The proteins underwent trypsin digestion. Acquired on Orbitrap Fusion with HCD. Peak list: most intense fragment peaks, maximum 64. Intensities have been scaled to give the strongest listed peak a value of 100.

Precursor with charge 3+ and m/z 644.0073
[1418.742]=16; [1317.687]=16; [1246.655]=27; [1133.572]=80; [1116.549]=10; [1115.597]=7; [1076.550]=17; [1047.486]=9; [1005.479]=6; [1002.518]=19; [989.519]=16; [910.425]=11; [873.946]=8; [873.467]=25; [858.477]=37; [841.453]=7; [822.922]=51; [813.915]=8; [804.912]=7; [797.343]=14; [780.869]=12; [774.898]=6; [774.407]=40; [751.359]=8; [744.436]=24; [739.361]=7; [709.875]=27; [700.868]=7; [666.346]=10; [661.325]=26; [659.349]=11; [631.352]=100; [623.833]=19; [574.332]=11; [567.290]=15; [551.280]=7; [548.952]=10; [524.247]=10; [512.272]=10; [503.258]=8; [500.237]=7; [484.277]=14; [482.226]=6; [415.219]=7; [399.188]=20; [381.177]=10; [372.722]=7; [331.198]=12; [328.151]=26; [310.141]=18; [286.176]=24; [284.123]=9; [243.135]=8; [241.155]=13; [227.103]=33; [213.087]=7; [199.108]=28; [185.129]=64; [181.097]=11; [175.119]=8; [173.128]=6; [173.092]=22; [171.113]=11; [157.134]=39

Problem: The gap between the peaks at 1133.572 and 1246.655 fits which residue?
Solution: Here the gap is 113.083, a match for leucine or isoleucine (L/I) with its residue mass of 113.084.

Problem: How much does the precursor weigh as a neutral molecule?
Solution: The neutral mass is 1929.000 Da, from (m/z − 1.00728) × 3.

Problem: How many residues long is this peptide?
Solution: The peptide has 19 residues.

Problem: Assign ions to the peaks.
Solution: 331.20 [y3]; 574.33 [y5]; 631.35 [y6]; 744.44 [y7]; 372.72 [y7^2]; 858.48 [y8]; 989.52 [y9]; 1076.55 [y10]; 1133.57 [y11]; 567.29 [y11^2]; 1246.66 [y12]; 623.83 [y12^2]; 1317.69 [y13]; 659.35 [y13^2]; 1418.74 [y14]; 709.88 [y14^2]; 822.92 [y16^2]; 548.95 [y16^3]; 185.13 [b2]; 286.18 [b3]; 512.27 [b5]; 841.45 [y8-NH3]; 1116.55 [y11-NH3]; 700.87 [y14-H2O^2]; 813.92 [y16-H2O^2]; 666.35 [b7-H2O]; 157.13 [a2]; 484.28 [a5]; 171.11 [internal LG]; 173.09 [internal AT]; 181.10 [internal TP-H2O]; 199.11 [internal TP]; 227.10 [internal PE]; 310.14 [internal TPE-H2O]; 328.15 [internal TPE]; 399.19 [internal ATPE]; 415.22 [internal ETAL]

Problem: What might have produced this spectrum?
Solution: LATPETALGSMNIGSRPSK
Reliability: high